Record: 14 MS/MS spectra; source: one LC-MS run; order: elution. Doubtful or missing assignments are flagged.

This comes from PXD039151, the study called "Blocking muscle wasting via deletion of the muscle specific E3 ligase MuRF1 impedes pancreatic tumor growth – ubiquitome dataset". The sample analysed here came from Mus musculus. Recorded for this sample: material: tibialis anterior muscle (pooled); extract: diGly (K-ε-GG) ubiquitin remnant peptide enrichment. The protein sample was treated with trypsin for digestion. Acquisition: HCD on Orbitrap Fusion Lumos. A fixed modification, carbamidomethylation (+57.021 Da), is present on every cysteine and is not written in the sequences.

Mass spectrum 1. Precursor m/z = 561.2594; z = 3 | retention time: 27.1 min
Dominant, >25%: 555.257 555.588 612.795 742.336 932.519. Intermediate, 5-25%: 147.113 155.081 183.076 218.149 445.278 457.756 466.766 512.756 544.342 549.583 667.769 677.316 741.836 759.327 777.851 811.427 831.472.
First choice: QAEEAEEQSNVNLAK and a sodium ion in place of a proton (+21.982 Da), position not fixed by the fragments (90%)
Fragment annotation:
- y1, 147.113
- b2-NH3, 183.076
- y2, 218.149
- y4, 445.278
- y9^2, 512.756
- y5, 544.342
- parent-H2O^3, 555.257
- parent-NH3^3, 555.588
- y11^2, 612.795
- y12^2, 677.316
- y13^2, 741.836
- y13^2 M+1, 742.336

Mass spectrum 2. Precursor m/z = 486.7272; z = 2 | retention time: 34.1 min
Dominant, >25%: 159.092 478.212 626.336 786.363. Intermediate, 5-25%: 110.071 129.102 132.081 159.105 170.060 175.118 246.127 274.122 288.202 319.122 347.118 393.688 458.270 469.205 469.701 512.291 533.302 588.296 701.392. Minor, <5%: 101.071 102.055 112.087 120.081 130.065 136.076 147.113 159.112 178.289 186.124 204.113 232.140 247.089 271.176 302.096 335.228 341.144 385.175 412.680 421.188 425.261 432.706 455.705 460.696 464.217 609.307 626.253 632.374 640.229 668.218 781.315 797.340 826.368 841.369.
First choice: WCNSHLR (99%)
Modified residues: only the fixed ones | Chemical formula: C41H61N15O11S | Calculated monoisotopic mass: 971.4396 Da | Share of listed intensity explained: 63% | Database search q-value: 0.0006
Fragment annotation:
- Imm-H, 110.071
- Imm-R-NH3, 112.087
- Imm-W, 159.092
- y1, 175.118
- y2-NH3, 271.176
- y2, 288.202
- a2, 319.122
- b2, 347.118
- y6-NH3^2, 385.175
- y6^2, 393.688
- y3, 425.261
- parent-NH3^2, 478.212
- y4, 512.291
- y5-NH3, 609.307
- y5, 626.336
- b5-NH3, 668.218
- b6-NH3, 781.315
- y6, 786.363

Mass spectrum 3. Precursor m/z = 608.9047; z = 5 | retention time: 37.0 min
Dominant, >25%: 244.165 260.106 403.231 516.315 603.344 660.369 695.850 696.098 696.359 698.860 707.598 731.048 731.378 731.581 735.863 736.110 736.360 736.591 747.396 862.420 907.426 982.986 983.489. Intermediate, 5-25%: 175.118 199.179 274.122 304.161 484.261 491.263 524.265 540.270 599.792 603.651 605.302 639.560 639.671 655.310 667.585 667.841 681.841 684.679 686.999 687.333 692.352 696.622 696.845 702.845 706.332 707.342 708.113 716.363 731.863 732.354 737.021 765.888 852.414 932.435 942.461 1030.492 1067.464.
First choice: VCLLHEKTPVSEHVTK[+114.0429]CCSGSLVER via the M+1 peak (98%)
Modified residues: a diglycine remnant of ubiquitin on K16 | Chemical formula: C126H211N39O42S3 | Calculated monoisotopic mass: 3038.4736 Da | Share of listed intensity explained: 33% | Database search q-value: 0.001 | From protein: Albumin (Alb, P07724) | Protein positions: 484-508
Fragment annotation:
- y1, 175.118
- b2, 260.106
- y2, 304.161
- y3, 403.231
- b8^2, 491.263
- y4, 516.315
- internal CLLH, 524.265
- y5, 603.344
- parent-NH3^5, 605.302
- y10^2, 655.310
- y6, 660.369
- y17^3, 686.999
- y17^3 M+1, 687.333
- y7, 747.396
- b13^2, 765.888
- y8, 907.426
- y9, 1067.464

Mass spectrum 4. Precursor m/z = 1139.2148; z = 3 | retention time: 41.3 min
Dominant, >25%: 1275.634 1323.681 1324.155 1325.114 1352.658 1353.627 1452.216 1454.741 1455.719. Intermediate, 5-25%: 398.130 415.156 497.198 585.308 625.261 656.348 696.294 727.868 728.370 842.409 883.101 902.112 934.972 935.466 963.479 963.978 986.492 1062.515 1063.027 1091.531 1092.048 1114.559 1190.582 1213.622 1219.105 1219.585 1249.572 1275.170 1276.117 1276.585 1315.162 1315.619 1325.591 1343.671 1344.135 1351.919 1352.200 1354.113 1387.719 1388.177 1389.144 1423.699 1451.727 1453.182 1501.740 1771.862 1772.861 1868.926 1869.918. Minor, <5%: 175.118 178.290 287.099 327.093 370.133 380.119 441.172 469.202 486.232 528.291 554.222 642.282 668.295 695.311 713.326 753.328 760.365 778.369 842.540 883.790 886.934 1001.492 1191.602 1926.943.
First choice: no peptide assigned

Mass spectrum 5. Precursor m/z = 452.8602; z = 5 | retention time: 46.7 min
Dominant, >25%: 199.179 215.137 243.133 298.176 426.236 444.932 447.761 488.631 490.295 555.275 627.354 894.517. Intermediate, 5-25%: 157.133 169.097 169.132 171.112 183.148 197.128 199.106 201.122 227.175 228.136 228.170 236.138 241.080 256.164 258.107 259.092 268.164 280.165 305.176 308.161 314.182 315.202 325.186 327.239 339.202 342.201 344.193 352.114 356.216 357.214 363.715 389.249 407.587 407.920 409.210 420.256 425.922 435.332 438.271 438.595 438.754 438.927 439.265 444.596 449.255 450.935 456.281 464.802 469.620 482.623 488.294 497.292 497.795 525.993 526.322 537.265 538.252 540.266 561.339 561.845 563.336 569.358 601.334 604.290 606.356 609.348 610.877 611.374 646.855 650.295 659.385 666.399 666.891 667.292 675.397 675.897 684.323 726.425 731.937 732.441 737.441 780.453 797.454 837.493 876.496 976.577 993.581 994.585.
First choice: TPVQEEIIEVKVPAVHTK[+114.0429]K via the M+1 peak (95%)
Modified residues: a diglycine remnant of ubiquitin on K18 | Chemical formula: C101H171N27O31 | Calculated monoisotopic mass: 2258.2634 Da | Share of listed intensity explained: 76% | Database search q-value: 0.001 | From protein: Titin (Ttn, A2ASS6) | Protein positions: 10107-10125
Fragment annotation:
- internal PA, 169.097
- internal PV-CO, 169.132
- a2, 171.112
- internal PV, 197.128
- b2, 199.106
- internal II-CO, 199.179
- internal EI-CO, 215.137
- internal II, 227.175
- internal VQ, 228.136
- internal VK, 228.170
- internal EE-H2O, 241.080
- internal EI, 243.133
- internal QE, 258.107
- internal EE, 259.092
- internal VPA, 268.164
- b3-H2O, 280.165
- b3, 298.176
- y4-H2O^2, 305.176
- y4^2, 314.182
- internal PVQ, 325.186
- internal VKV, 327.239
- internal EVK-H2O, 339.202
- internal IEV, 342.201
- internal TK[+114.0429], 344.193
- internal EII, 356.216
- internal EVK, 357.214
- y5^2, 363.715
- y2, 389.249
- y10^3, 407.587
- y10^3 M+1, 407.920
- b4-NH3, 409.210
- b4, 426.236
- y7-H2O^2, 438.754
- y7^2, 447.761
- parent-NH3^5, 449.255
- internal EVKV, 456.281
- y12^3, 488.294
- y12^3 M+1, 488.631
- y3, 490.295
- y8^2, 497.292
- y8^2 M+1, 497.795
- y13^3, 525.993
- b5-H2O, 537.265
- b5-NH3, 538.252
- b5, 555.275
- y9^2, 561.339
- y9^2 M+1, 561.845
- y4-H2O, 609.348
- y10^2, 610.877
- y10^2 M+1, 611.374
- y4, 627.354
- y11-H2O^2, 666.399
- y11-NH3^2, 666.891
- b6-NH3, 667.292
- y11^2, 675.397
- y11^2 M+1, 675.897
- b6, 684.323
- y5, 726.425
- y12^2, 731.937
- y12^2 M+1, 732.441
- y6, 797.454
- y7-H2O, 876.496
- y7, 894.517
- y8, 993.581
- y8 M+1, 994.585

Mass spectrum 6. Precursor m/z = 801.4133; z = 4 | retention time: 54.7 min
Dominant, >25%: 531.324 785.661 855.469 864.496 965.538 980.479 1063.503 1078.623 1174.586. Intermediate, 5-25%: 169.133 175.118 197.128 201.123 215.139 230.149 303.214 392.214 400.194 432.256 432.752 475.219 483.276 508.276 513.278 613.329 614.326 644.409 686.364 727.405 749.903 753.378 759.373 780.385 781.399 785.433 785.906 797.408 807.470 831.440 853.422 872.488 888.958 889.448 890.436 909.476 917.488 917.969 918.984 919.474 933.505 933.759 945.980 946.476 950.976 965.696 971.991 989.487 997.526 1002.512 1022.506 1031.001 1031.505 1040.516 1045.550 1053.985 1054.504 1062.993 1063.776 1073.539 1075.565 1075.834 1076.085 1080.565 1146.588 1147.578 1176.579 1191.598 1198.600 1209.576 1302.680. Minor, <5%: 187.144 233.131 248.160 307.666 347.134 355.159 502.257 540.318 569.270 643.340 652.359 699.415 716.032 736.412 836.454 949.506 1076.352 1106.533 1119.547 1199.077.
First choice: RNEITLQW[+31.9898]TKPVYDGGSM[+15.9949]ITGYIVEKR (90%)
Modified residues: dioxidation on W8 and oxidation on M18 | Chemical formula: C141H224N38O45S | Calculated monoisotopic mass: 3201.6128 Da | Share of listed intensity explained: 64% | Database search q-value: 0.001 | From protein: Titin (Ttn, A2ASS6) | Protein positions: 25323-25349
Fragment annotation:
- internal PV-CO, 169.133
- y1, 175.118
- internal IT-CO, 187.144
- internal PV, 197.128
- internal IT, 215.139
- internal TK, 230.149
- y2, 303.214
- b5^2, 307.666
- internal QW[+31.9898], 347.134
- b3, 400.194
- y3, 432.256
- y7^2, 432.752
- internal PVYD, 475.219
- y8^2, 483.276
- b4, 513.278
- y4, 531.324
- y10^2, 613.329
- b5, 614.326
- y5, 644.409
- a6, 699.415
- b6, 727.405
- b12^2, 749.903
- b20^3, 780.385
- y6, 807.470
- b13^2, 831.440
- b7, 855.469
- y7, 864.496
- b14^2, 888.958
- y17-CH4SO^2, 918.984
- b16^2, 945.980
- b16^2 M+1, 946.476
- y17^2, 950.976
- y8, 965.538
- b17-H2O^2, 980.479
- b17^2, 989.487
- b18-NH3^2, 1054.504
- b18^2, 1062.993
- b18^2 M+1, 1063.503
- b8, 1073.539
- y9, 1078.623
- b19^2, 1119.547
- a9, 1146.588
- b9, 1174.586
- b10, 1302.680

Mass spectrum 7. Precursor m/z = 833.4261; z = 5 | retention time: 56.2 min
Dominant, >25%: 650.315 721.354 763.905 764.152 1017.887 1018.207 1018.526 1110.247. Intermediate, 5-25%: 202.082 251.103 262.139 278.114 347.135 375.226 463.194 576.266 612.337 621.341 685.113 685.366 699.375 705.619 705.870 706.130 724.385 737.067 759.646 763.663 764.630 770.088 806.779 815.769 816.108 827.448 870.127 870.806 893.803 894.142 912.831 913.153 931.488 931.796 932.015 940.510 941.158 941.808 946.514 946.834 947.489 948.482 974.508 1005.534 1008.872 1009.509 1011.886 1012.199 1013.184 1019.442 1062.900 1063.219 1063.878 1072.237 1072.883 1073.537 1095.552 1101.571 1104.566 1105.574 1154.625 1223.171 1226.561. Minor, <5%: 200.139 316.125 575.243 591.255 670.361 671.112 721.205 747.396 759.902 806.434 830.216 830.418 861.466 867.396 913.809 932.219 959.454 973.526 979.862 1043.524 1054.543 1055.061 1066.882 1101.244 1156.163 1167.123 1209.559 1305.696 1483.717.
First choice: SNNFQKPKPTKGKAEAHFSLVHYAGTVDYN[+0.9840]ITGWLDK (30%); else something else (70%)
Fragment annotation:
- b2, 202.082
- y2, 262.139
- b3, 316.125
- y3, 375.226
- b4, 463.194
- b5, 591.255
- b23^3, 870.806
- y8, 947.489
- b28^3, 1018.526
- b29^3, 1072.883
- b23^2, 1305.696

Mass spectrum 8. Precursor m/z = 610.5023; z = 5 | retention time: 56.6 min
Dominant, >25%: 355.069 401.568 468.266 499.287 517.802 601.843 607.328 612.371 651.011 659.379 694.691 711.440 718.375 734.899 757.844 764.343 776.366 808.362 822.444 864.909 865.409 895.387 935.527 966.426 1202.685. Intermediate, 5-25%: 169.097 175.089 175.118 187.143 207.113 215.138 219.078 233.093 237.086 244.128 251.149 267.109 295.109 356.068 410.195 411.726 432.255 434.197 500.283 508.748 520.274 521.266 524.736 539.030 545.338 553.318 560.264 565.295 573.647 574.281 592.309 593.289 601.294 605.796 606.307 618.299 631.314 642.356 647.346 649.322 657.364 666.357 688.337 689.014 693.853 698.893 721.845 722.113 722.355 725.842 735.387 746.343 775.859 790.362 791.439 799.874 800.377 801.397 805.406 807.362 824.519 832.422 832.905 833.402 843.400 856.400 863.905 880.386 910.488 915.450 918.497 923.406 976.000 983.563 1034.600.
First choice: YDKIEDMAMMTHLHEPAVLYNLKER via the M+1 peak (99%)
Modified residues: none | Chemical formula: C134H211N35O40S3 | Calculated monoisotopic mass: 3046.4715 Da | Share of listed intensity explained: 57% | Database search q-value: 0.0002
Fragment annotation:
- internal PA, 169.097
- y1, 175.118
- internal MT, 233.093
- internal DK, 244.128
- internal HL, 251.149
- internal HE, 267.109
- y10^3, 401.568
- y6^2, 411.726
- y3, 432.255
- y7^2, 468.266
- y8^2, 517.802
- b4, 520.274
- y4, 545.338
- y9^2, 553.318
- y14^3, 573.647
- y10^2, 601.843
- y15^3, 607.328
- b5-H2O, 631.314
- y5-NH3, 642.356
- b5, 649.322
- y16^3, 651.011
- y11-H2O^2, 657.364
- y5, 659.379
- y11^2, 666.357
- y17^3, 694.691
- y18^3, 718.375
- y12^2, 734.899
- b6-H2O, 746.343
- b6, 764.343
- b13^2, 790.362
- y13^2, 791.439
- y6-NH3, 805.406
- y6, 822.444
- y21^3, 843.400
- b7, 895.387
- y15^2, 910.488
- b23^3, 915.450
- y7-NH3, 918.497
- b15^2, 923.406
- y7, 935.527
- b8, 966.426
- y16^2, 976.000
- y8, 1034.600
- y10, 1202.685

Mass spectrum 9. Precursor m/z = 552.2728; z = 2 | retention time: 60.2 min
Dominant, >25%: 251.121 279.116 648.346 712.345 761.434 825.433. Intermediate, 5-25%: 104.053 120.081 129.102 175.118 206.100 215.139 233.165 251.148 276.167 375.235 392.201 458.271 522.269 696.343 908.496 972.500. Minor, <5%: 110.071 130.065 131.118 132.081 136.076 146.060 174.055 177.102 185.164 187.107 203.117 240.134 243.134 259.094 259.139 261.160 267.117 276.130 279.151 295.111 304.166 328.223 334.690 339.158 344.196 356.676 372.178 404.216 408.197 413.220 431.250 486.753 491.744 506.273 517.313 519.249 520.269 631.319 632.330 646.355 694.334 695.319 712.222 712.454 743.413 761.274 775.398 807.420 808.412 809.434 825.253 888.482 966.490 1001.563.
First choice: MFLW[+3.9949]M[+15.9949]VTR (90%)
Modified residues: oxidation to kynurenine on W4 and oxidation on M5 | Chemical formula: C50H78N12O12S2 | Calculated monoisotopic mass: 1102.5304 Da | Share of listed intensity explained: 77% | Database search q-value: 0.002
Fragment annotation:
- Imm-M, 104.053
- Imm-F, 120.081
- y1, 175.118
- internal FL-CO, 233.165
- a2, 251.121
- y2-NH3, 259.139
- internal FL, 261.160
- y2, 276.167
- b2, 279.116
- internal LW[+3.9949], 304.166
- y5^2, 356.676
- y3, 375.235
- b3, 392.201
- y6-H2O^2, 404.216
- y6^2, 413.220
- y4-CH4SO, 458.271
- y7^2, 486.753
- y4, 522.269
- y5-CH4SO, 648.346
- y5-H2O, 694.334
- y5-NH3, 695.319
- y5, 712.345
- y6-CH4SO, 761.434
- y6-H2O, 807.420
- y6-NH3, 808.412
- y6, 825.433
- y7-CH4SO, 908.496
- y7, 972.500

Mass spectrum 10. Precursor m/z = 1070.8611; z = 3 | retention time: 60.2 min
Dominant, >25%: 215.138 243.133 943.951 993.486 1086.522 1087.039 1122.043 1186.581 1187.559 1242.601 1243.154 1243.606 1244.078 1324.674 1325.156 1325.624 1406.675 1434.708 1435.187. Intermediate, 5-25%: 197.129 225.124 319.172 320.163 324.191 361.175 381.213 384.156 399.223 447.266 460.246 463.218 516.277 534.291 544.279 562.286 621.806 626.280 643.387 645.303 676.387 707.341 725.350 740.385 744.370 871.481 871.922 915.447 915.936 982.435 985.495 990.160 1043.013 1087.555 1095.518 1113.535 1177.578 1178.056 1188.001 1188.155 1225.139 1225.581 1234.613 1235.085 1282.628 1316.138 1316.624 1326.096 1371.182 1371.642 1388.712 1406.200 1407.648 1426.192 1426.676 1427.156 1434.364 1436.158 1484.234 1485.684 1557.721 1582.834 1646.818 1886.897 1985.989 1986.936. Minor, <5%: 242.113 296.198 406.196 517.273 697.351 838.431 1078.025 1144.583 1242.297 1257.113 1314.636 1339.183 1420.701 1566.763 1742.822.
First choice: ELVGYYIEASVVGSGKWEPCNNNPVKGSR via the M+1 peak (99%)
Modified residues: only the fixed ones | Chemical formula: C141H217N39O45S | Calculated monoisotopic mass: 3208.5611 Da | Share of listed intensity explained: 54% | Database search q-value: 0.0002 | From protein: Myomesin-1 (Myom1, Q62234) | Protein positions: 747-775
Fragment annotation:
- internal PV, 197.129
- a2, 215.138
- b2-H2O, 225.124
- b2, 243.133
- y3, 319.172
- internal VGY, 320.163
- b3-H2O, 324.191
- b4-H2O, 381.213
- internal GYY, 384.156
- b4, 399.223
- internal YIE, 406.196
- y4, 447.266
- a5, 534.291
- b5-H2O, 544.279
- b5, 562.286
- y11^2, 621.806
- y6, 643.387
- a6, 697.351
- b6-H2O, 707.341
- b6, 725.350
- b7, 838.431
- y8, 871.481
- y15^2, 871.922
- y16^2, 915.447
- y17^2, 943.951
- y18^2, 993.486
- y19^2, 1043.013
- y20-NH3^2, 1078.025
- y20^2, 1086.522
- y21-NH3^2, 1113.535
- y21^2, 1122.043
- y22-H2O^2, 1177.578
- y22-NH3^2, 1178.056
- y22^2, 1186.581
- y11-NH3, 1225.581
- y23-NH3^2, 1234.613
- y11, 1242.601
- y11 M+1, 1243.606
- y24-NH3^2, 1316.138
- y24^2, 1324.674
- y12, 1371.642
- y25^2, 1406.200
- y26-NH3^2, 1426.192
- y26^2, 1434.708
- y27^2, 1484.234
- y13, 1557.721
- y15, 1742.822
- y17, 1886.897
- y18, 1985.989

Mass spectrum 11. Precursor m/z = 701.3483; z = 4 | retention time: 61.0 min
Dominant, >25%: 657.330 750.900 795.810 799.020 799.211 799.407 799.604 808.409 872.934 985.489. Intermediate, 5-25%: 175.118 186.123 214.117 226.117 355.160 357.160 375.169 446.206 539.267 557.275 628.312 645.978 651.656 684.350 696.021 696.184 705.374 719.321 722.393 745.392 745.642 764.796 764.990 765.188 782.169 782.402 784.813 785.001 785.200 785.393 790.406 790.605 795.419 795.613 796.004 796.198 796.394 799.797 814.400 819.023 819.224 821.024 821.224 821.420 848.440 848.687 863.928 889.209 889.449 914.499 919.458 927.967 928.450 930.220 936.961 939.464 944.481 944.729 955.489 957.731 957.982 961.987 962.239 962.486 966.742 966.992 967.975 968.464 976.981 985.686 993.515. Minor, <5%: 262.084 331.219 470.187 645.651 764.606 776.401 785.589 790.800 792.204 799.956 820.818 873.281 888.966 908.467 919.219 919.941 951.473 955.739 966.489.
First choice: CTLAWSLPQEDGGAEITHYIVERR via the M+1 peak (99%)
Modified residues: only the fixed ones | Chemical formula: C122H189N35O39S | Calculated monoisotopic mass: 2800.3603 Da | Share of listed intensity explained: 36% | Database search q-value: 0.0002 | From protein: Titin (Ttn, A2ASS6) | Protein positions: 30946-30969
Fragment annotation:
- y1, 175.118
- b2, 262.084
- y2, 331.219
- internal PQE, 355.160
- b3-H2O, 357.160
- b3, 375.169
- b4, 446.206
- internal PQED, 470.187
- y17^3, 657.330
- b6, 719.321
- y12^2, 722.393
- y13^2, 750.900
- y14-H2O^2, 799.407
- y14^2, 808.409
- b7-H2O, 814.400
- y15-H2O^2, 863.928
- y15^2, 872.934
- y16-H2O^2, 927.967
- y16-NH3^2, 928.450
- y16^2, 936.961
- y17-NH3^2, 976.981
- y17^2, 985.489

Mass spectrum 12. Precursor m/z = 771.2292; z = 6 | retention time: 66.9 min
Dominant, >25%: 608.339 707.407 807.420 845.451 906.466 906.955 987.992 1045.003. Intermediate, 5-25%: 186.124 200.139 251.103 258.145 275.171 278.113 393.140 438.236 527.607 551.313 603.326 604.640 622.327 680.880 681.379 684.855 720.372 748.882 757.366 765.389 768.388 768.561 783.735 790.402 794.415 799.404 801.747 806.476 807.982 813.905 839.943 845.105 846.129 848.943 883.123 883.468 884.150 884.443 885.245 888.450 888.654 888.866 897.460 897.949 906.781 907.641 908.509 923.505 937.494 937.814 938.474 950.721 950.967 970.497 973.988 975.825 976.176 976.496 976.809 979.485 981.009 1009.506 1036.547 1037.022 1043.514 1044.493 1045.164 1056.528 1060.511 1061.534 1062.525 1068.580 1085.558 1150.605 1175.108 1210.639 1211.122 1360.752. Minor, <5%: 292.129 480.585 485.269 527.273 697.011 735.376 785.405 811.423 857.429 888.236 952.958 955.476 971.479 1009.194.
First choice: QEAHFSLVHYAGTVDYNIMGWLEKNK[+114.0429]DPLNETVVGLYQK via the M+1 peak (30%); else QEAHFSLVHYAGTVDYNIMGWLEK[+114.0429]NKDPLNETVVGLYQK via the M+1 peak (20%); else QEAHFSLVHYAGTVDYNIMGWLEK[+114.0429]N[+0.9840]KDPLNETVVGLYQK (5%); else something else (45%)
Fragment annotation under the best match:
- y2-NH3, 258.145
- y2, 275.171
- y3, 438.236
- y4, 551.313
- y5, 608.339
- y12^2, 680.880
- y12^2 M+1, 681.379
- y6, 707.407
- y7, 806.476
- y9, 1036.547
- y10, 1150.605
- y12, 1360.752

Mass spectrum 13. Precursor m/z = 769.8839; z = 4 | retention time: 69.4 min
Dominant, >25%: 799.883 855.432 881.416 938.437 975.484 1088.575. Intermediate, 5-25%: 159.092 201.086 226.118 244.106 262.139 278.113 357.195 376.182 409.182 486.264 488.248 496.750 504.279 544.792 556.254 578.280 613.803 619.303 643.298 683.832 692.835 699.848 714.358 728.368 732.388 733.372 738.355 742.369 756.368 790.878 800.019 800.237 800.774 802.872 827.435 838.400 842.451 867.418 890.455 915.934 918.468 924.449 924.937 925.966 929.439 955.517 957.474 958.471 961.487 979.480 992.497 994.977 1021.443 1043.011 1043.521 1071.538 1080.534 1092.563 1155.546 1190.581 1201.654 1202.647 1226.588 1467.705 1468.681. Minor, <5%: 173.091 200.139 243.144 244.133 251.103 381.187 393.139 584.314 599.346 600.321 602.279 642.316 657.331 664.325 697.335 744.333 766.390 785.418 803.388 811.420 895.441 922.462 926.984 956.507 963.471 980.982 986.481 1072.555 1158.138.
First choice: AEAHFSLVHYAGTVDYNIIGWLDK[+114.0429]N[+0.9840]K (90%)
Modified residues: a diglycine remnant of ubiquitin on K24 and deamidation on N25 | Chemical formula: C141H206N36O42 | Calculated monoisotopic mass: 3075.5090 Da | Share of listed intensity explained: 74% | From protein: Myosin-4 (Myh4, Q5SX39) | Protein positions: 576-601
Fragment annotation:
- Imm-W, 159.092
- a2, 173.091
- b2, 201.086
- internal GW, 244.106
- a3, 244.133
- y2, 262.139
- internal YN, 278.113
- a4, 381.187
- internal DYN, 393.139
- b4, 409.182
- y3-H2O, 486.264
- y7^2, 488.248
- b9^2, 496.750
- y3, 504.279
- y8^2, 544.792
- b5, 556.254
- b10^2, 578.280
- y4-NH3, 602.279
- b11^2, 613.803
- y4, 619.303
- b12^2, 642.316
- internal WLDK[+114.0429], 657.331
- b13-H2O^2, 683.832
- b13^2, 692.835
- a7, 728.368
- y5, 732.388
- b14-H2O^2, 733.372
- b7-H2O, 738.355
- b14^2, 742.369
- b7, 756.368
- b15-H2O^2, 790.878
- b15^2, 799.883
- a8, 827.435
- b8, 855.432
- b16^2, 881.416
- y6, 918.468
- y15^2, 925.966
- b17-H2O^2, 929.439
- b17^2, 938.437
- y7-H2O, 957.474
- y7-NH3, 958.471
- y16^2, 961.487
- y7, 975.484
- b9, 992.497
- b18^2, 994.977
- y17^2, 1043.011
- y17^2 M+1, 1043.521
- y8-NH3, 1071.538
- y8, 1088.575
- b10, 1155.546
- y9, 1201.654
- y9 M+1, 1202.647
- b11, 1226.588

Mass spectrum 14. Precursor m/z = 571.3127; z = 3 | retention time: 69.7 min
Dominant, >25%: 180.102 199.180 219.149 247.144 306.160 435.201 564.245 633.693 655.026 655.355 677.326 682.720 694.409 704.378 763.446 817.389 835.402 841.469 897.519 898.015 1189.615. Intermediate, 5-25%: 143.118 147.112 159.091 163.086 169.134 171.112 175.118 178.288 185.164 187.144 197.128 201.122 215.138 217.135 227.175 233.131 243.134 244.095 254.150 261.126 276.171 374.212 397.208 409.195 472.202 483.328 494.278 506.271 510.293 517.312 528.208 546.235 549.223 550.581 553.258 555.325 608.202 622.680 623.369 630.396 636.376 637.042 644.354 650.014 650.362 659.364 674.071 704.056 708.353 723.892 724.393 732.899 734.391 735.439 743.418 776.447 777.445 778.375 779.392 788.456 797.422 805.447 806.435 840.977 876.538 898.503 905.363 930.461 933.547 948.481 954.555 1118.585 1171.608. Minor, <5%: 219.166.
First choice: VFFKAGLLGTLEEMR via the M+1 peak (99%)
Modified residues: none | Chemical formula: C79H127N19O21S | Calculated monoisotopic mass: 1709.9175 Da | Share of listed intensity explained: 50% | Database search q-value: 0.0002
Fragment annotation:
- internal GL-CO, 143.118
- internal GL, 171.112
- y1, 175.118
- internal TL-CO, 187.144
- internal TL-H2O, 197.128
- internal LL-CO, 199.180
- internal TL, 215.138
- a2, 219.149
- internal LL, 227.175
- internal LE, 243.134
- b2, 247.144
- internal FK, 276.171
- y2, 306.160
- y7-H2O^2, 409.195
- y3, 435.201
- internal FFKA, 494.278
- y4-H2O, 546.235
- y4, 564.245
- b6, 650.362
- y12^2, 659.364
- y5, 677.326
- y13-H2O^2, 723.892
- y13-NH3^2, 724.393
- y13^2, 732.899
- b7, 763.446
- y6, 778.375
- y14-H2O^2, 797.422
- y14^2, 806.435
- y7-H2O, 817.389
- y7, 835.402
- b8, 876.538
- y8-H2O, 930.461
- b9, 933.547
- y8, 948.481
- y10, 1118.585
- y11-H2O, 1171.608
- y11, 1189.615